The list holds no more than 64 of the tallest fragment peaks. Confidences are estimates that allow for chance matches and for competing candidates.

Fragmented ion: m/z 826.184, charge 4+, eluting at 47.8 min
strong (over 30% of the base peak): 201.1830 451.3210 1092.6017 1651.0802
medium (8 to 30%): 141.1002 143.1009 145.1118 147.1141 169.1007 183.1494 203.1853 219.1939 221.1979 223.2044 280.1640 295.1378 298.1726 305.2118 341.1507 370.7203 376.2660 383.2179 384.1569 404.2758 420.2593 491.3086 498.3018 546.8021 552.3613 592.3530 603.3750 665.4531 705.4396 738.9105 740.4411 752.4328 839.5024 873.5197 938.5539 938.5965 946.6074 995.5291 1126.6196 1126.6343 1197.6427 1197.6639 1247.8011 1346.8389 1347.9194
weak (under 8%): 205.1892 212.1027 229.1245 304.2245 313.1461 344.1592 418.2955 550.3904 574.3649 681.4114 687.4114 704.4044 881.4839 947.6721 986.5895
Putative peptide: (+304.21)-LGQHVVGMAPLSVGSLDDEPGGEAETK(+304.21)
How sure: 99%
Next best: none in contention
Cleavages seen: 16 of 26
Organism: Homo sapiens
Neutral mass: 3300.707 Da
Explained peaks: internal-PGG = 212.1027 | whole tag = 305.2118 | b4++ = 370.7203 | b1+ = 418.2955 | b5++ = 420.2593 | y1+ = 451.3210 | b7++ = 498.3018 | y8++ = 546.8021 | y2+ = 552.3613 | b3+ = 603.3750 | y3+ = 681.4114 | b11++ = 704.4044 | b12-H2O++ = 738.9105 | b4+ = 740.4411 | y4+ = 752.4328 | b5+ = 839.5024 | y5+ = 881.4839 | b6+ = 938.5539 | y7+ = 995.5291 | y8+ = 1092.6017 | b8+ = 1126.6343 | b9+ = 1197.6639

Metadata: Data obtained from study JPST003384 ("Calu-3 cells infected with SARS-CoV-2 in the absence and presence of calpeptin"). Sample organism: Homo sapiens. Recorded for this sample: strain: Calu-3; material: cells. For digestion, trypsin was used. Instrument for these spectra: TripleTOF 5600.